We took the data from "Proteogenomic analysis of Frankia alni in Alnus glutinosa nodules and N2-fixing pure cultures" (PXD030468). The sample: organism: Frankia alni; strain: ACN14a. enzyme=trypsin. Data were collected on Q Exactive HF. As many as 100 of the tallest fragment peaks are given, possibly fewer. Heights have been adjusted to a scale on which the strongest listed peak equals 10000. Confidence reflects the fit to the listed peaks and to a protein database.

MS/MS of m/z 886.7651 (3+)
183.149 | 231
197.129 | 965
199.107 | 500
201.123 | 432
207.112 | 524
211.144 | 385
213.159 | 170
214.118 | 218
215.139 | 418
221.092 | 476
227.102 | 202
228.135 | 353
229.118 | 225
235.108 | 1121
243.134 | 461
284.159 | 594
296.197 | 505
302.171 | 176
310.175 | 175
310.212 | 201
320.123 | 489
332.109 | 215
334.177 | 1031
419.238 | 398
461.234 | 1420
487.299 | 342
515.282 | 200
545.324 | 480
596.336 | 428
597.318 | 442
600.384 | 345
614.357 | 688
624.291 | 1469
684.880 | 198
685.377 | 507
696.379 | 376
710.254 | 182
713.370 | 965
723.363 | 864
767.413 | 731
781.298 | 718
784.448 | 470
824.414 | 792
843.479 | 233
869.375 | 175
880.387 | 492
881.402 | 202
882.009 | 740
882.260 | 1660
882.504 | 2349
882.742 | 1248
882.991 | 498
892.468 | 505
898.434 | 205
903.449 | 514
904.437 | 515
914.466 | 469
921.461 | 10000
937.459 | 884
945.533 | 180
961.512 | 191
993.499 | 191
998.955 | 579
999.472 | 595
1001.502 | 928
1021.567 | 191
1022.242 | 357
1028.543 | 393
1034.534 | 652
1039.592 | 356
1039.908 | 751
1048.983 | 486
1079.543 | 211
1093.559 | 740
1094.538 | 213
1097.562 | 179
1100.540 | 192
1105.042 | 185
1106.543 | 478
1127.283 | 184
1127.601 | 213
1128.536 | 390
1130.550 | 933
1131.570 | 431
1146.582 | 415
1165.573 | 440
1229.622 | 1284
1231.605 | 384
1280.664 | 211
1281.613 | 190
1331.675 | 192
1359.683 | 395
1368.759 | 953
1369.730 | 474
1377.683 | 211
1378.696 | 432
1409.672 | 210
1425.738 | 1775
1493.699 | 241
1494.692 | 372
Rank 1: TSLVNVVATGGYSEDMIPTVGFNMR
Confidence in the match: very strong
PTMs: none
Elemental formula: C115H184N30O38S2
Intensity explained: 35%
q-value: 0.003
Stretches of unproven order: T1-L3, V4-N5, V7-A8, T9-S13, G21-R25
Assignments: 284.159 [b3-H2O], 302.171 [b3], 332.109 [SED internal], 461.234 [y8++], 515.282 [b5], 596.336 [b6-H2O], 597.318 [b6-NH3], 614.357 [b6], 624.291 [y5], 696.379 [b7-NH3], 723.363 [y6], 784.448 [b8], 824.414 [y7], 903.449 [y8-H2O], 904.437 [y8-NH3], 921.461 [y8], 1034.534 [y9], 1165.573 [y10], 1378.696 [b14], 1409.672 [y12], 1493.699 [b15], 1494.692 [b15 iso1]